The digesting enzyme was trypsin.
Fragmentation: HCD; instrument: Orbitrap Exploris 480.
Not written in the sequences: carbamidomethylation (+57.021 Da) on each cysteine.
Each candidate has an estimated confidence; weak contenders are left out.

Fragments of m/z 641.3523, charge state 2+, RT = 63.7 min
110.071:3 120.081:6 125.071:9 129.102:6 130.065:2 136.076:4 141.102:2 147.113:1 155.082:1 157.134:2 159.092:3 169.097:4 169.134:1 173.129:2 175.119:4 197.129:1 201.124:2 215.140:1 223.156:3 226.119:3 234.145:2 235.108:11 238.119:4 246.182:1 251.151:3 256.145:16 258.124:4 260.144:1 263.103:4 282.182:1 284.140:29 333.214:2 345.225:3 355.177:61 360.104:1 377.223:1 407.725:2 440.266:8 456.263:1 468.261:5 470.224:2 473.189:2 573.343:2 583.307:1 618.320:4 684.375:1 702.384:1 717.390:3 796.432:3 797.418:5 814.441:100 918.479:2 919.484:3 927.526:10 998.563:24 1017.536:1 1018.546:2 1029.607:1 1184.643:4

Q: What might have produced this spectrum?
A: PWAIPVGSEIGR
Probability: 99%
Also possible: none in contention

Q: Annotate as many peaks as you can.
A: Imm-W (159.092), int(PV-CO) (169.134), y1 (175.119), int(PV) (197.129), a2 (256.145), int(WA) (258.124), int(AIP) (282.182), b2 (284.140), y3 (345.225), b3 (355.177), y8++ (407.725), a4 (440.266), b4 (468.261), int(PVGSE) (470.224), int(PVGSEI) (583.307), y6 (618.320), y7 (717.390), y8-H2O (796.432), y8-NH3 (797.418), y8 (814.441), y9 (927.526), y10 (998.563), y11 (1184.643)

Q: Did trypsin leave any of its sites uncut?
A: No missed cleavages.

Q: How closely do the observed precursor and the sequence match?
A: We calculate m/z 641.3511, so the error is +1.8 ppm.

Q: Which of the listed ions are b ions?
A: b2, b3 and b4.

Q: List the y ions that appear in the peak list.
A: y1, y3, y6, y7, y8, y9, y10 and y11.